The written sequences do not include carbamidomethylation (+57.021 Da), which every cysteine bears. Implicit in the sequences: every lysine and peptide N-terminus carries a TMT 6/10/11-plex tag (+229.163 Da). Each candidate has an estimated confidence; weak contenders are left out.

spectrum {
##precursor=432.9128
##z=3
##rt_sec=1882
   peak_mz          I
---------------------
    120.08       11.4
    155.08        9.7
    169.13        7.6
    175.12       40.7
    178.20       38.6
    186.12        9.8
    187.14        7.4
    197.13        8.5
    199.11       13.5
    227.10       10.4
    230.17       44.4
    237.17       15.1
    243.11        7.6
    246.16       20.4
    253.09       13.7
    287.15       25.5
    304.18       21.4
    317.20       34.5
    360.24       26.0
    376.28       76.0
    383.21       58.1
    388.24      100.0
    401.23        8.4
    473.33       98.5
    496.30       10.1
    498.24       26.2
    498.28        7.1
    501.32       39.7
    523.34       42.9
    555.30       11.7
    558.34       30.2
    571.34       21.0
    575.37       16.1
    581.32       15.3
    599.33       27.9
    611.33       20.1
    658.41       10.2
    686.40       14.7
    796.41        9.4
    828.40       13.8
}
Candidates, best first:
* SAIGQLDHAR, probability 99%
PTMs: only the fixed ones | Chemical formula: C52[13C]4H94N17[15N]O17 | Backbone bonds with an ion: 9 of 9 | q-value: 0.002 | Protein match: Protein PML (Pml, Q60953) | Protein positions: 267-276 | Precursor neutral mass: 1295.717 Da | Stretches of unproven order: none
Peak identities:
175.12	y1
246.16	y2
383.21	y3
498.24	y4
611.33	y5
796.41	y7
317.20	b1
388.24	b2
501.32	b3
558.34	b4
686.40	b5
360.24	a2
473.33	a3
658.41	a5
253.09	internal DH
230.17	tag ion

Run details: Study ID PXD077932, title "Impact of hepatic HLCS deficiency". The biological source of the sample is Mus musculus. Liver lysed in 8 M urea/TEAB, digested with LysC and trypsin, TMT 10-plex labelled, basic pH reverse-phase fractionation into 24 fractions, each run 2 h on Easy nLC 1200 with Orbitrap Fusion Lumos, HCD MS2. Experimental condition: run type: fraction series; material: liver; genotype: Hlcs floxed; time: 24 h fasted; tmt mix: eGFP-injected control and iCre-injected Hlcs liver knockout; fraction: 17. The sample was digested using trypsin. Spectra were recorded on Orbitrap Fusion Lumos using HCD fragmentation.